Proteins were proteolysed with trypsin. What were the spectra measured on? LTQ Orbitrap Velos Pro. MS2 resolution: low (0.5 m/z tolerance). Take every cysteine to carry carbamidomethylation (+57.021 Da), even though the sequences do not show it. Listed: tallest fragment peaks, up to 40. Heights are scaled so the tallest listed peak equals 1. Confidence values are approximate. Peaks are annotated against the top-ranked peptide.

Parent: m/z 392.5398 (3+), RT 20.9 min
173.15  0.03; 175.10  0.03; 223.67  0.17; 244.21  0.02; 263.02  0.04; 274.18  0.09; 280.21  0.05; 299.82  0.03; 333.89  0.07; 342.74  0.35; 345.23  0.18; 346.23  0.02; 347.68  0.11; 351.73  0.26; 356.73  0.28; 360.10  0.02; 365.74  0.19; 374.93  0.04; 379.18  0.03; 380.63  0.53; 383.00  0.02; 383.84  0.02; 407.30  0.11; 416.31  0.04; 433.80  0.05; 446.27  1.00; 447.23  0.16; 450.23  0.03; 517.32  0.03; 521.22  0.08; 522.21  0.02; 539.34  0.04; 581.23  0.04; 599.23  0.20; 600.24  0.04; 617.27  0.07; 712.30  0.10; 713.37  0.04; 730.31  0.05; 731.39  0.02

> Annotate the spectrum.
175.10 -> y1 +R, 274.18 -> y2 +V, 345.23 -> y3 +A, 173.15 -> y3++, 446.27 -> y4 +T, 223.67 -> y4++, 280.21 -> y5++ +I, 617.27 -> b5, 730.31 -> b6 +I, 365.74 -> b6++, 416.31 -> b7++ +T, 599.23 -> b5-H2O, 712.30 -> b6-H2O, 356.73 -> b6-H2O++, 407.30 -> b7-H2O++, 447.23 -> y4 13C, 713.37 -> b6-H2O 13C, 731.39 -> b6 13C

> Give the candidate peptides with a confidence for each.
EDRDTITAVR
Probability: 98%

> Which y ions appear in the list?
y1, y2, y3, y4 and y5.

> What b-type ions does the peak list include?
b5, b6 and b7.